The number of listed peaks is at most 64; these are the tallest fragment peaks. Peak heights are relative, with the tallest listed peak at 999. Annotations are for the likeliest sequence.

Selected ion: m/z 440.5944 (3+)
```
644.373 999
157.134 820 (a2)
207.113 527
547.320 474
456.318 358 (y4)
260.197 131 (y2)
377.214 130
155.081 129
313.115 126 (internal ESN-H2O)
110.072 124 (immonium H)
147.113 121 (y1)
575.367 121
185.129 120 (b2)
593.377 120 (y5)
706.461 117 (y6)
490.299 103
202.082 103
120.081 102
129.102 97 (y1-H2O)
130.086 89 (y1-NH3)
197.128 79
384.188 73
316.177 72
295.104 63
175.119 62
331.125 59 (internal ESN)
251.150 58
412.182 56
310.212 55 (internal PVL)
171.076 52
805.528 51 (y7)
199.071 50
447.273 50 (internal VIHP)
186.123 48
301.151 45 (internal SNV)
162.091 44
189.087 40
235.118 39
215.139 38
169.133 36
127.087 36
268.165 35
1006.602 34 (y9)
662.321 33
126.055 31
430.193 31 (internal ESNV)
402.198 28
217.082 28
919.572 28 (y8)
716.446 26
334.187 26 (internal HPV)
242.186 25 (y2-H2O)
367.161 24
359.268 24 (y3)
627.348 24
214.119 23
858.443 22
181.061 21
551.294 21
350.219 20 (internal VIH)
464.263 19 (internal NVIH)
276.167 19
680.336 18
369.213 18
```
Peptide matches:
1. AIESNVIHPVLK 99%
Mods: none
Formula: C60H102N16O17
Cleavages seen: 10 of 11
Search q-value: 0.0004
Neutral mass: 1318.761 Da

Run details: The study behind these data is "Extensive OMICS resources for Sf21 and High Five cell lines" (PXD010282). Species in the dataset: Spodoptera frugiperda and Trichoplusia ni. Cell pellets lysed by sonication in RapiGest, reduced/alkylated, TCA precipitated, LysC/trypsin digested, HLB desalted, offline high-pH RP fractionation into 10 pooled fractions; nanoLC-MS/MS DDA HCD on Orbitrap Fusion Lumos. Conditions of this sample: strain: Sf21; material: cells; extract: tryptic peptides, high pH reversed-phase prefractionated; method: MaxQuant Andromeda peak list, HCD FTMS. Digestion protease: trypsin. Fragment m/z values are singly charged equivalents where a charge could be assigned, and as recorded otherwise.